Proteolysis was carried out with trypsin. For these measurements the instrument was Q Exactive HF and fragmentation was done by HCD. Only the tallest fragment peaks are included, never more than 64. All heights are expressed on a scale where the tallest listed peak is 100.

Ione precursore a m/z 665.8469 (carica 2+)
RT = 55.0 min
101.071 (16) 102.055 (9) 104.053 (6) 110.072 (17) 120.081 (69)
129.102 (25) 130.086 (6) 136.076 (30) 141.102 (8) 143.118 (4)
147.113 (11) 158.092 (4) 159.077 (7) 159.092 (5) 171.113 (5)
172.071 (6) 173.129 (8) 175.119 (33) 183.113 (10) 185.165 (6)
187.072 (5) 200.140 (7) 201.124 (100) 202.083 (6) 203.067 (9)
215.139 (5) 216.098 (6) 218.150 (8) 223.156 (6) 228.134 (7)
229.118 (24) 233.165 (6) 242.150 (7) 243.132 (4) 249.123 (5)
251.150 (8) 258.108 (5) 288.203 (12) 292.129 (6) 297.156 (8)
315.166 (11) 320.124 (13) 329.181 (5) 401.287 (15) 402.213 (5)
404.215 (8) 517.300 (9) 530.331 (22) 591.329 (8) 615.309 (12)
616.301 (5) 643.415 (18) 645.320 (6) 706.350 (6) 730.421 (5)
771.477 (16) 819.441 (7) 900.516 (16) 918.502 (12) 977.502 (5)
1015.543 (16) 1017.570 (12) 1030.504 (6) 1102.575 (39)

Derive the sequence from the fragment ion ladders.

From precursor m/z 665.8469 and charge 2+, the neutral mass comes to 1329.679 Da.

y series, C-terminal end first, starting from the mass of water plus a proton (19.018):
y1 175.119: +156.101 = R
y2 288.203: +113.084 = L/I
y3 401.287: +113.084 = L/I
y4 530.331: +129.044 = E
y5 643.415: +113.084 = L/I
y6 771.477: +128.062 = Q
y7 900.516: +129.039 = E
y8 1015.543: +115.027 = D
y9 1102.575: +87.032 = S
From the final y ion to the whole peptide (MH+): 228.11 = a gap consistent with D + L/I, or E + V, or M + P

Reading, N- to C-terminus: (228.11 Da)SDEQLELLR (unresolved stretches are given as masses). I and L are not distinguished.

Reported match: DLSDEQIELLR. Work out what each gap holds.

DL weighs 228.111, for the gap of 228.11.
Its calculated mass is 1329.678 Da, and the precursor gives 1329.679.

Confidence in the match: high
Ion assignments:
101.071	immonium Q
102.055	immonium E
158.092	y1-NH3
175.119	y1
201.124	a2
229.118	b2
288.203	y2
401.287	y3
530.331	y4
643.415	y5
771.477	y6
900.516	y7
1015.543	y8
1102.575	y9
Looks chimeric with: NSIVVIDATPFR [z=2] - b2 202.083, b3 315.166, y5 591.329, y6 706.350, y7 819.441, y8 918.502, y9 1017.570